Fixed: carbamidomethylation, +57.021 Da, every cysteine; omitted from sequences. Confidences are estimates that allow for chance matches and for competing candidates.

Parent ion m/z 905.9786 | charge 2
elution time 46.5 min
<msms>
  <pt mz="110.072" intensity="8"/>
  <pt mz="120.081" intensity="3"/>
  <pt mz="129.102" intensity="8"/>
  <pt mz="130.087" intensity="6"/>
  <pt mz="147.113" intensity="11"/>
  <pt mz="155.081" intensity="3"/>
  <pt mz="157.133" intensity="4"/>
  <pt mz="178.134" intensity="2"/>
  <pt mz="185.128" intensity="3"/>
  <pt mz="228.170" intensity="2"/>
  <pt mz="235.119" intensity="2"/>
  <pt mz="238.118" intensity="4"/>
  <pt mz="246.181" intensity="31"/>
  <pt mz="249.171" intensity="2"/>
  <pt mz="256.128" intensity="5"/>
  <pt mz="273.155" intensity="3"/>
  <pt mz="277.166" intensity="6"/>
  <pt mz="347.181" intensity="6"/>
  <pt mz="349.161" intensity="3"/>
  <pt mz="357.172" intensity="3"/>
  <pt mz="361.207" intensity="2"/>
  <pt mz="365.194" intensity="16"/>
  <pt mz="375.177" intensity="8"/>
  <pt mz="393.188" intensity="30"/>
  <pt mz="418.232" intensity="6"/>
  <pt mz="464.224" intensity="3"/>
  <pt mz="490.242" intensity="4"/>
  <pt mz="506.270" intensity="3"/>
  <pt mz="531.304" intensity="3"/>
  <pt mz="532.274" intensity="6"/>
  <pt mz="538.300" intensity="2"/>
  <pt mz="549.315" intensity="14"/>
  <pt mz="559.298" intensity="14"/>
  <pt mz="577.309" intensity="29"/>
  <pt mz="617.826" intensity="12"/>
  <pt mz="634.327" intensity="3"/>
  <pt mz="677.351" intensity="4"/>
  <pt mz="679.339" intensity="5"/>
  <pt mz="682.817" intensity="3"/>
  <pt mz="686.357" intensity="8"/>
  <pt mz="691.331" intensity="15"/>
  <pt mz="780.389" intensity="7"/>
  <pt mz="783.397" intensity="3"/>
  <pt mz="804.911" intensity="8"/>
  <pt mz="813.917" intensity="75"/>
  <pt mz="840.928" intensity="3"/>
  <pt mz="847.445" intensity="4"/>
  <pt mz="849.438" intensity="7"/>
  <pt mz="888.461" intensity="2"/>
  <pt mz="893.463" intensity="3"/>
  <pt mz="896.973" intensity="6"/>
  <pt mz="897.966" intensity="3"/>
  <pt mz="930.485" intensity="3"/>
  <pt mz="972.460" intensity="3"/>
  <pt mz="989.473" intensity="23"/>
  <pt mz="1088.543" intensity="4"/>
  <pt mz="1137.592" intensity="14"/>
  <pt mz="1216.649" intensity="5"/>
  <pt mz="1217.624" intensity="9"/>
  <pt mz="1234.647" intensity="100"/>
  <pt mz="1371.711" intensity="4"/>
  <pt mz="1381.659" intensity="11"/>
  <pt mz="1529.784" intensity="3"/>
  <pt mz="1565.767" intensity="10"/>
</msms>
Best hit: LAPGTHPPFLTFNGDVK (99%)
Modified residues: none | Theoretical neutral mass: 1809.9414 Da | Matched intensity: 78%
Marked peaks: y11 = 1234.65 | y15^2 = 813.92 | y2 = 246.18 | PGTH internal = 393.19 | b6 = 577.31 | b6-18 = 559.30 | y10 = 1137.59 | a6 = 549.32 | y11^2 = 617.83 | y1 = 147.11 | b15 = 1565.77 | y11-17 = 1217.62 | immonium H = 110.07 | y12^2 = 686.36 | y15-18^2 = 804.91 | y1-18 = 129.10 | y7 = 780.39 | y16^2 = 849.44 | y5 = 532.27 | parent-18^2 = 896.97 | y1-17 = 130.09 | y4 = 418.23 | y6 = 679.34 | y11-18 = 1216.65 | PGT internal = 256.13 | PGTHP internal = 490.24 | y12-18^2 = 677.35 | y12 = 1371.71 | a2 = 157.13 | PGT-18 internal = 238.12 | y14 = 1529.78 | b2 = 185.13 | y8 = 893.46 | immonium F = 120.08 | b15^2 = 783.40 | y16-17^2 = 840.93 | PG internal = 155.08 | y2-18 = 228.17 | y3 = 361.21 | HP internal = 235.12

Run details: The sample was obtained from Homo sapiens. Which fragmentation method? HCD.